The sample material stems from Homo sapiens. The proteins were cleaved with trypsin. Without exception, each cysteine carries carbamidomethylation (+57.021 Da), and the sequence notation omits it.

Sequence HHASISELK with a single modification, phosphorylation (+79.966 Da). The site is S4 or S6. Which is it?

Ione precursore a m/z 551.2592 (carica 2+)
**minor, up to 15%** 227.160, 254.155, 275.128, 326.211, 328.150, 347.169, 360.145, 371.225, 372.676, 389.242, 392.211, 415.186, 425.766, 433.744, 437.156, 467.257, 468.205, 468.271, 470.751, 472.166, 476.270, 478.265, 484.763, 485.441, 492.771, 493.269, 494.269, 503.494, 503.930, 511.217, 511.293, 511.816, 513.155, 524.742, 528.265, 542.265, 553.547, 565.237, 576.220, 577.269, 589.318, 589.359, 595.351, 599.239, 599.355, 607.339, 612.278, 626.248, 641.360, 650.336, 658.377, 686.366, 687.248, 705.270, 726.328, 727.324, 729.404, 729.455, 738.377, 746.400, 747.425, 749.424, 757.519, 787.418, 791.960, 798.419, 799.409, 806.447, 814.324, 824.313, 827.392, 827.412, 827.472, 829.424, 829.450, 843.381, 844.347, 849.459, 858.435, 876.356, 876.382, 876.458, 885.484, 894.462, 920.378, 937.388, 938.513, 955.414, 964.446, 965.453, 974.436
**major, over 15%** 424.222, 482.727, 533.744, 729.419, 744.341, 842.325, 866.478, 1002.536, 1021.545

Site: S4. Peptide: HHAS[+79.9663]ISELK. Agreement with y4 at 476.270, b4 at 513.155 and y5 at 589.359 is found for S4 but not for S6.

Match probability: 0.99
Fragment assignments:
275.13  b2
328.15  b3-H2O
371.23  y3-H2O
372.68  b7-H3PO4++
389.24  y3
415.19  b4-H3PO4
433.74  y8-H3PO4++
476.27  y4
482.73  y8++
513.16  b4
528.27  b5-H3PO4
542.27  p-H2O++
589.36  y5
626.25  b5
658.38  y6-H3PO4
729.42  y7-H3PO4
744.34  b7-H3PO4
814.32  a7
824.31  b7-H2O
827.39  y7
842.33  b7
866.48  y8-H3PO4
937.39  b8-H2O
955.41  b8
964.45  y8
965.45  y8 iso1